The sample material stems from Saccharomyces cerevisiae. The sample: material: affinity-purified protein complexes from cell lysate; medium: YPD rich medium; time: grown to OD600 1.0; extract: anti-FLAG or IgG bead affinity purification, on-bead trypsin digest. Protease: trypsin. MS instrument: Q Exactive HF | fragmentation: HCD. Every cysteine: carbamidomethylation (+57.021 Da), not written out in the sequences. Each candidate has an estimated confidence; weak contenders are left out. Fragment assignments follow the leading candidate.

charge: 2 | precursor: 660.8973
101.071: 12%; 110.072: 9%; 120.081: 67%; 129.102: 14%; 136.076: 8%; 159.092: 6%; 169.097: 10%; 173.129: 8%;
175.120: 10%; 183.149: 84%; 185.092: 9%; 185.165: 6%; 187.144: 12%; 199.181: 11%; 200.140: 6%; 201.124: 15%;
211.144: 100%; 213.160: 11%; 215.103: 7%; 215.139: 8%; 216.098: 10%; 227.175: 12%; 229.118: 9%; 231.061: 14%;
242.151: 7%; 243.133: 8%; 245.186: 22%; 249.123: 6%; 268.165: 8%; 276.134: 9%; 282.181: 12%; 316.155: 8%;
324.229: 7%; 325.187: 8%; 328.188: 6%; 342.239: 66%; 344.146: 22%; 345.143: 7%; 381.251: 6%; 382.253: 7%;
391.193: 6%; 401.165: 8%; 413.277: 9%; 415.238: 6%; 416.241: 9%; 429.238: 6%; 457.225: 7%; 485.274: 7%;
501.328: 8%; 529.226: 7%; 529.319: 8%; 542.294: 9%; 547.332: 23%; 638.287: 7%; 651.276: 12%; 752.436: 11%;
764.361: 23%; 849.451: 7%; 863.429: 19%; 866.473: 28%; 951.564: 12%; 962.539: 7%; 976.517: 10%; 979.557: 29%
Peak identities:
m/z 245.186: y2 +LL
m/z 342.239: y3 +P
m/z 485.274: b5
m/z 542.294: b6 +G
m/z 752.436: b8 +PI
m/z 866.473: b9 +N
m/z 979.557: b10 +I
m/z 227.175: y2-18
m/z 324.229: y3-18
m/z 849.451: b9-17
m/z 962.539: b10-17
m/z 951.564: a10
First choice: KEGGLGPINIPLL
Estimated confidence: 0.99
Chemical formula: C61H105N15O17
Share of listed intensity explained: 23%
Backbone bonds with an ion: 6 of 12
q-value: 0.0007
From protein: Peroxiredoxin TSA1 (TSA1, P34760)
Peptide ends: one end was not made by the enzyme
Residues the ladder does not order: K1-L5, P7-I8